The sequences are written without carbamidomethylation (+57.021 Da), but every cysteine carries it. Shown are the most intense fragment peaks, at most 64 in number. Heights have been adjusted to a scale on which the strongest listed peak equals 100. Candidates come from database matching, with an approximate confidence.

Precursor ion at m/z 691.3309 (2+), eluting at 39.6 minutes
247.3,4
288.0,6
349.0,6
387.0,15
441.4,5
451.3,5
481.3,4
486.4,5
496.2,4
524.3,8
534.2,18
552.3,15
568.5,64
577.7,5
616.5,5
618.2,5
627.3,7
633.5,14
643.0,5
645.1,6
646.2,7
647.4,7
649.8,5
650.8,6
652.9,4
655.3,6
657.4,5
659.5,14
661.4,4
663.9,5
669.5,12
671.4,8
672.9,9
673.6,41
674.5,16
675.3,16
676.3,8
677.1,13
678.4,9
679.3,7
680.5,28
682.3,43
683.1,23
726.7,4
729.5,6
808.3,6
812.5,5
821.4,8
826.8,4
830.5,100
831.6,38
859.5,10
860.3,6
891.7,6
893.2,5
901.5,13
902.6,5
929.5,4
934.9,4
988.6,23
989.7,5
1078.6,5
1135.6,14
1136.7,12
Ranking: {"FVFSAPEYHER": "high"}
Calculated mass: 1380.6463 Da | Matched intensity: 46% | Backbone bonds with an ion: 6 of 10 | Order not fixed by the main ion series: F1-V2, P6-Y8, E10-R11
Labelled peaks: 441.4 (y3 +HER) | 830.5 (y6 +PEY) | 901.5 (y7 +A) | 451.3 (y7++) | 988.6 (y8 +S) | 1135.6 (y9 +F) | 568.5 (y9++) | 247.3 (b2 +FV) | 481.3 (b4 +FS) | 552.3 (b5 +A) | 1078.6 (b9) | 812.5 (y6-H2O) | 682.3 (p-H2O++) | 831.6 (y6 M+1) | 902.6 (y7 M+1) | 989.7 (y8 M+1) | 1136.7 (y9 M+1)

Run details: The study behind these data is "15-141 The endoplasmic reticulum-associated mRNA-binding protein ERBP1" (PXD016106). Organism(s): Trypanosoma brucei. Experimental condition: material: bloodstream-form cells, affinity-purified protein complexes; extract: tandem affinity purification eluate. The protein sample was treated with trypsin for digestion. The measurements used LTQ Orbitrap as the mass spectrometer and CID for fragmentation. Fragment masses are of low resolution, good to about 0.5 m/z.